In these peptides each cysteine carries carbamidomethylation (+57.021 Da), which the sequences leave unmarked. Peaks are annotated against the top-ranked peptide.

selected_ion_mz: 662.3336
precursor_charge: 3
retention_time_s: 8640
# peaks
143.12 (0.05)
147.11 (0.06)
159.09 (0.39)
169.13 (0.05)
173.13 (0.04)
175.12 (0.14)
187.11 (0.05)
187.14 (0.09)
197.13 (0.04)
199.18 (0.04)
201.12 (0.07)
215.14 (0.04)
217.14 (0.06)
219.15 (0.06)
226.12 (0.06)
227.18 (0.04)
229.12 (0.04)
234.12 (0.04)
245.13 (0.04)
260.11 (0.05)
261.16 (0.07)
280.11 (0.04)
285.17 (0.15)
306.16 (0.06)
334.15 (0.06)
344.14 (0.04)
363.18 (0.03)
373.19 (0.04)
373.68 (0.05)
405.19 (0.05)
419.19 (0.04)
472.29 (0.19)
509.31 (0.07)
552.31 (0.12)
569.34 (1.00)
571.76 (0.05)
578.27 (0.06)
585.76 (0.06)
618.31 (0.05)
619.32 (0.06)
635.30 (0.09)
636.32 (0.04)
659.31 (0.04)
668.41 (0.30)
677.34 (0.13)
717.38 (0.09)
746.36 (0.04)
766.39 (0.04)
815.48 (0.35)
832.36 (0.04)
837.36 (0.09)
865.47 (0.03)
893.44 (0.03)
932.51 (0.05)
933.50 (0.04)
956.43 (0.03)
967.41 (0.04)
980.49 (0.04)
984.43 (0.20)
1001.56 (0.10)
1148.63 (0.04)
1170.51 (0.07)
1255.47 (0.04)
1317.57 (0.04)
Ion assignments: {"imm W": 159.09, "int(VP-28)": 169.13, "int(SL-28)": 173.13, "y1": 175.12, "int(VP)": 197.13, "int(SL)": 201.12, "b2": 226.12, "int(VC)": 260.11, "y5^2+": 285.17, "int(FW-28)": 306.16, "int(FW)": 334.15, "b3": 363.18, "b7^2+": 419.19, "y4": 472.29, "y5-17": 552.31, "y5": 569.34, "b5": 578.27, "b9^2+": 585.76, "y6": 668.41, "b6": 677.34, "y7": 815.48, "b7": 837.36, "b8-17": 967.41, "b8": 984.43, "y8": 1001.56, "y9": 1148.63, "b9": 1170.51, "b10": 1317.57}
Putative IDs:
  PQHTNVCFWFVPPSLR, 99%
Modifications: only the fixed ones; Theoretical neutral mass: 1983.9778 Da; Error: +0.6 ppm; Intensity explained: 70%; Bond coverage: 11 of 15; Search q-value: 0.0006; From protein: Glutamate decarboxylase 2 (Gad2, P48320); Residues: 499-514

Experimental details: The sample was sourced from Mus musculus. Conditions of this sample: genotype: wild type. The digest was prepared with trypsin. Instrument = Q Exactive Plus; fragmentation = HCD.